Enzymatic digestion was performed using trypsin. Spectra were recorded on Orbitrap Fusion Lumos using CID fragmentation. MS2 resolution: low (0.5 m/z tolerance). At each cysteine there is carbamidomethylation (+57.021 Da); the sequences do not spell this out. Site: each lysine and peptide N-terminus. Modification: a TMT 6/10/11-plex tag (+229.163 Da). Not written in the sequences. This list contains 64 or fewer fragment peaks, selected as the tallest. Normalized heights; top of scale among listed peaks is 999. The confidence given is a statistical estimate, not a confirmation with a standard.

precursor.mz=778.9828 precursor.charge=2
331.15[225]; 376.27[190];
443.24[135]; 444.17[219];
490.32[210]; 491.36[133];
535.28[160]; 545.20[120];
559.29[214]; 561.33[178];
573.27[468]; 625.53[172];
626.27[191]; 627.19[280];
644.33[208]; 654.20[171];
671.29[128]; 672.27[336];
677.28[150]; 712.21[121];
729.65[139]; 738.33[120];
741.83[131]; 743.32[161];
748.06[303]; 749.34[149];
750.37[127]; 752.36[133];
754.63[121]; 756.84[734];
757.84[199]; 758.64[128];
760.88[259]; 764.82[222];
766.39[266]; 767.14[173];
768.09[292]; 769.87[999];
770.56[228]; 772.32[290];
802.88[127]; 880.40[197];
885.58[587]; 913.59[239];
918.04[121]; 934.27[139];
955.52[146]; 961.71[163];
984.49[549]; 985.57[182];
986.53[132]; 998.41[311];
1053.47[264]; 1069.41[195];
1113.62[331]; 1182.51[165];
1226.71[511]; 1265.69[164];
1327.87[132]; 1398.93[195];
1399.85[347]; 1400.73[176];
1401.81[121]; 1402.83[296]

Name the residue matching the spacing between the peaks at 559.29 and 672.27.
The step is 112.98; leucine or isoleucine (L/I) has residue mass 113.08 and matches it.

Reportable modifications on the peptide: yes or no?
No modifications to list.

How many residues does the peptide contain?
A total of 12 residues.

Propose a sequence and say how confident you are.
- TLEAQIIALTVR - confident, 99%

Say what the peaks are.
769.87 precursor-H2O²⁺ | 885.58 b6 | 984.49 y9 | 1226.71 y11 | 573.27 b3 | 672.27 y6 | 1113.62 y10 | 998.41 b7 | 772.32 b5 | 913.59 y8 | 331.15 b1 | 444.17 b2 | 559.29 y5 | 644.33 b4 | 1069.41 b8 | 626.27 b4-H2O | 985.57 y9 M+1 | 1182.51 b9 | 1265.69 b10-H2O | 545.20 a3

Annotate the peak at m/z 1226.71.
m/z: 1226.71 | Ion: y11 | Description: the last 11 residues (LEAQIIALTVR), charge 1+

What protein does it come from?
Small ribosomal subunit protein uS15m (Mrps15, Q9DC71), residues 125 to 136.

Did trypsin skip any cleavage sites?
None present.